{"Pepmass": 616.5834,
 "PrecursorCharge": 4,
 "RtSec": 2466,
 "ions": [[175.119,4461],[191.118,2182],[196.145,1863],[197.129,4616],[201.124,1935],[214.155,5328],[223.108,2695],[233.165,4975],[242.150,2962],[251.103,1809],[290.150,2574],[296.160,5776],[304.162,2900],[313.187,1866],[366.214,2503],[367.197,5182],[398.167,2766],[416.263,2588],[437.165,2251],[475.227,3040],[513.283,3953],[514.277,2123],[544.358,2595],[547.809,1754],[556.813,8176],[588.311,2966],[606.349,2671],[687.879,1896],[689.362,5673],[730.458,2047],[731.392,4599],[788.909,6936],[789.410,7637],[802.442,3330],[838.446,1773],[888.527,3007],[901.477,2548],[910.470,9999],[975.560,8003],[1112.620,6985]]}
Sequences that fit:
#1 QLAAFIGSVDSYVHSSASVKLQR (99%)
Mods: none
Precursor mass error: +5.2 ppm
Matched intensity: 74%
Cleavages seen: 16 of 22
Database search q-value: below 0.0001
Neutral mass: 2462.304 Da
Marked peaks:
175.119 y1
214.155 a2
223.108 SY-CO internal
242.150 b2
251.103 SY internal
290.150 AAF internal
296.160 b3-NH3
313.187 b3
366.214 b4-H2O
367.197 b4-NH3
416.263 y3
513.283 b5-H2O
544.358 y4
547.809 y10-H2O^2
556.813 y10^2
588.311 y16^3
606.349 y11^2
687.879 y12^2
730.458 y6
731.392 y13^2
788.909 y14^2
789.410 y14^2+i
838.446 y15^2
888.527 y8
910.470 y17^2
975.560 y9
1112.620 y10

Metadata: Proteolysis: trypsin. Mass spectrometer used: Q Exactive HF.